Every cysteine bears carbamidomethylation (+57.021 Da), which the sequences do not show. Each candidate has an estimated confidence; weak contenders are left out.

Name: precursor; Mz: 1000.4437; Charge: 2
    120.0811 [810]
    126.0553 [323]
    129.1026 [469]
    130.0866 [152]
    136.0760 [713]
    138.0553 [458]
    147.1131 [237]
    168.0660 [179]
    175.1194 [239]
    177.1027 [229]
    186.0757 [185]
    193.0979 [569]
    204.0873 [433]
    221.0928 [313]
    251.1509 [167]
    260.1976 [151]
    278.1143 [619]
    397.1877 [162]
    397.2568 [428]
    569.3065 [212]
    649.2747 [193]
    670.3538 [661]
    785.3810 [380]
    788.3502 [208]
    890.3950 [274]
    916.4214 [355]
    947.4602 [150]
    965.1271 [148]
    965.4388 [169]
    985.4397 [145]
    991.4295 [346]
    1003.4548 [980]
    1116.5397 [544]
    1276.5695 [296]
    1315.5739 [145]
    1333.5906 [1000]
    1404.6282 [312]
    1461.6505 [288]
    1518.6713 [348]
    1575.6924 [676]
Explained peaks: 1333.5906 = y12; 1003.4548 = y9; 120.0811 = Imm-F; 136.0760 = Imm-Y; 1575.6924 = y16; 670.3538 = y6; 278.1143 = b3; 193.0979 = a2; 1116.5397 = y10; 129.1026 = y1-H2O; 397.2568 = y3; 785.3810 = y7; 916.4214 = y8; 1518.6713 = y15; 991.4295 = prec-H2O(2+); 221.0928 = b2; 1404.6282 = y13; 1276.5695 = y11; 1461.6505 = y14; 890.3950 = y18(2+); 147.1131 = y1; 569.3065 = y5; 788.3502 = y16(2+); 649.2747 = b8-H2O; 251.1509 = internal HL; 130.0866 = y1-NH3; 260.1976 = y2; 985.4397 = y9-H2O; 1315.5739 = y12-H2O
Peptide call: GYGFGGGAGCLSMDTGDHLK (prob. 99%)
Elemental formula: C84H126N24O29S2
Monoisotopic mass: 1998.8564 Da
Precursor mass error: +8.2 ppm
Share of listed intensity explained: 82%
Protein match: Muscle LIM protein (692826, Q2F677)
Protein positions: 71-90
Organism: Bombyx mori

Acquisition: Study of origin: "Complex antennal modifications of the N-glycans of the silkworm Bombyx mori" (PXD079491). The biological source of the sample is Bombyx mori. The study characterises the N-glycome and N-glycoproteome of the silkworm Bombyx mori larvae and pupae, including virus-susceptible and virus-resistant strains, and finds glucuronylated and phosphorylcholine-modified glycans. The deposited run is a HILIC-enriched tryptic glycopeptide sample used to identify which proteins carry these glycans. Silkworm proteins, HILIC-enriched and trypsin-digested in solution (or gel bands in-gel digested), run on an Ultimate 3000 nano-HPLC with PepMap precolumn and a Q Exactive HF by LC-MS/MS. Sample conditions: extract: HILIC glycopeptide enrichment, trypsin in-solution digest. The proteins were cleaved with trypsin. The peptide ions were fragmented by HCD; the mass spectrometer was Q Exactive HF.